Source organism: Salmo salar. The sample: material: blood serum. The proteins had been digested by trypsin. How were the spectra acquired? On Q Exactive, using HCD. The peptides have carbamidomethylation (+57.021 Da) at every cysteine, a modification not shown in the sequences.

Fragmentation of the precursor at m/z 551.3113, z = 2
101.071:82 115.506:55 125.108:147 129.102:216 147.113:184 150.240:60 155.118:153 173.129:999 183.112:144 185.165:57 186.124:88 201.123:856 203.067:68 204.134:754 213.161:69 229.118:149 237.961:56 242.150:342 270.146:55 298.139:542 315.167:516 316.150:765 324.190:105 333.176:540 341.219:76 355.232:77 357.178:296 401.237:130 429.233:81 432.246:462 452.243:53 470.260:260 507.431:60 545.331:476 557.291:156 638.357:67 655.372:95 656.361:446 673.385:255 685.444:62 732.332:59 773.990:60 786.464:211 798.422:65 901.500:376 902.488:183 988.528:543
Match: LSDLQLVEGK [99%]
Modifications: none | Monoisotopic mass: 1100.6077 Da | Precursor error: +0.3 ppm | Precursor neutral mass: 1100.608 Da | Order taken from the database: none
Peaks accounted for: y1 = 147.113, y2 = 204.134, y3 = 333.176, y4 = 432.246, y5 = 545.331, y6 = 673.385, y7 = 786.464, y8 = 901.500, y9 = 988.528, b2 = 201.123, b3 = 316.150, b4 = 429.233, b5 = 557.291, y1-H2O = 129.102, y2-H2O = 186.124, y3-H2O = 315.167, y6-H2O = 655.372, y6-NH3 = 656.361, b2-H2O = 183.112, b3-H2O = 298.139, a2 = 173.129, a4 = 401.237, internal LV-CO = 185.165, internal SD = 203.067, internal LV = 213.161, internal DL = 229.118, internal LQ = 242.150, internal QLV = 341.219, internal LQL = 355.232, internal DLQ = 357.178, internal DLQL = 470.260, imm. Q = 101.071